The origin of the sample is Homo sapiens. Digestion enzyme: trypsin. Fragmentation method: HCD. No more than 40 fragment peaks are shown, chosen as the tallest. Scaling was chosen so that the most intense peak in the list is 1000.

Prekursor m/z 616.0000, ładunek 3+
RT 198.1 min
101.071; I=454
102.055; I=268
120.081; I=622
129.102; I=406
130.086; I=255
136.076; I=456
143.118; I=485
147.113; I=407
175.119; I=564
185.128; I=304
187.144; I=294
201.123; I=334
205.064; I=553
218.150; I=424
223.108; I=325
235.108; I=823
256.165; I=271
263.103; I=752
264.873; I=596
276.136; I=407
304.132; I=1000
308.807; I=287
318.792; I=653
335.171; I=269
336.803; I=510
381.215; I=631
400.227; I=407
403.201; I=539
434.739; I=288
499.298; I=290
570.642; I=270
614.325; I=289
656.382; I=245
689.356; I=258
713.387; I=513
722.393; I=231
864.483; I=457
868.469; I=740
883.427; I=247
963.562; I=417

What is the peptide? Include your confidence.
M[Oxidation]GVVPPGTQVEQLLYAK
P(correct): 99%

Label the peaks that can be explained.
304.132 = b3 | 381.215 = y3 | 205.064 = b2 | 403.201 = b4 | 713.387 = y13-18^2+ | 864.483 = y7 | 136.076 = imm(Y) | 101.071 = imm(Q) | 218.150 = y2 | 963.562 = y8 | 147.113 = y1 | 276.136 = a3 | 129.102 = y1-18 | 201.123 = y2-17 | 256.165 = internal GVV | 102.055 = imm(E) | 130.086 = y1-17 | 883.427 = b9 | 722.393 = y13^2+

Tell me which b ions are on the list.
b2, b3, b4 and b9.